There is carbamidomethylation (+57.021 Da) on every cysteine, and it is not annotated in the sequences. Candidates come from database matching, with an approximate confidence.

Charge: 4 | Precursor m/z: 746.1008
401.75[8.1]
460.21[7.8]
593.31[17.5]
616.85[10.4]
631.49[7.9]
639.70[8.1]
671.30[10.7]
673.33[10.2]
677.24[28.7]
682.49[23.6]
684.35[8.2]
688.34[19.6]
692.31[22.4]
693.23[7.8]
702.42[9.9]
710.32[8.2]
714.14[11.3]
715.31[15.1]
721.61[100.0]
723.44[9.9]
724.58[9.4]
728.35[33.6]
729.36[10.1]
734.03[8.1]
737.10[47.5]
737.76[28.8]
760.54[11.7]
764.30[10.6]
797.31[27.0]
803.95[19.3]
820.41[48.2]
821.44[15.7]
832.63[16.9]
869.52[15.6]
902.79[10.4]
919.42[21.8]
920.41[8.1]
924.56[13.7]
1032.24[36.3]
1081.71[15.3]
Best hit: HLSESESLPEHCLSGPSSQVQVDTTEK
How sure: strong
Next best: -
Mods: only the fixed ones | Calculated monoisotopic mass: 2980.3720 Da | Intensity explained: 53% | Cleavages seen: 8 of 26 | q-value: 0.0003 | Measured neutral mass: 2980.374 Da | Peptide ends: one end was not made by the enzyme
Assigned peaks:
593.31,y5
616.85,b17³⁺
692.31,y6
693.23,y6 M+1
721.61,b20³⁺
760.54,b13²⁺
764.30,b21³⁺
797.31,b22³⁺
803.95,b14²⁺
820.41,y7
821.44,y7 M+1
832.63,b15²⁺
919.42,y8
920.41,y8 M+1
924.56,b17²⁺
1032.24,b19²⁺
1081.71,b20²⁺

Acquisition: Instrument = Orbitrap Fusion ETD; fragmentation = CID. Fragment tolerance: 0.5 m/z. Source: synthetic peptides.